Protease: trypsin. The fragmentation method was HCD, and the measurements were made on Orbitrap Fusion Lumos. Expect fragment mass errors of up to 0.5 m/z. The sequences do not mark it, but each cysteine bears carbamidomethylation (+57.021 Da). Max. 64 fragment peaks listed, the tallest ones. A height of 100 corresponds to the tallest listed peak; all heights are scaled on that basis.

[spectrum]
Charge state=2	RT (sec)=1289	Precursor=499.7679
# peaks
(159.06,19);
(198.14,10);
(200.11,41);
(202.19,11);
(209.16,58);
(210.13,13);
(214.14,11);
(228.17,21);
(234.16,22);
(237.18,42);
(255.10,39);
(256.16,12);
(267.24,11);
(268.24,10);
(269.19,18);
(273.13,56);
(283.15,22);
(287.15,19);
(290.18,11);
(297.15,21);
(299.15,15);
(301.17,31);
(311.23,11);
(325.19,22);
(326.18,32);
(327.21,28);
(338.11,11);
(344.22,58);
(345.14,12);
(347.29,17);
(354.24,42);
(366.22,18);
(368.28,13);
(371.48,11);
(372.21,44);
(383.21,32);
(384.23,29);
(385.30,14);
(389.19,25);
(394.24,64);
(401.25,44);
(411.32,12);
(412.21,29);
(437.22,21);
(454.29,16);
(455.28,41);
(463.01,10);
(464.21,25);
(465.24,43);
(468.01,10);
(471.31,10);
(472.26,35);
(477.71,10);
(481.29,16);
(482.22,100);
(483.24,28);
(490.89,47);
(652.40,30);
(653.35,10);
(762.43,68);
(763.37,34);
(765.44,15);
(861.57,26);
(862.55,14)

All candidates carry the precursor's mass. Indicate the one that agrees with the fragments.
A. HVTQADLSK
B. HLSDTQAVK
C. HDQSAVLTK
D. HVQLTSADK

A, namely HVTQADLSK. The b and y ions that match come to 12 for A, 2 for B, 3 for C and 5 for D.

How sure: 0.98
Ions assigned: y2 at 234.16; y3 at 347.29; y5^2 at 267.24; y7 at 762.43; y8 at 861.57; b2 at 237.18; b3 at 338.11; b6 at 652.40; b7 at 765.44; a2 at 209.16; prec-H2O^2 at 490.89; b6 isotope at 653.35; y7 isotope at 763.37; y8 isotope at 862.55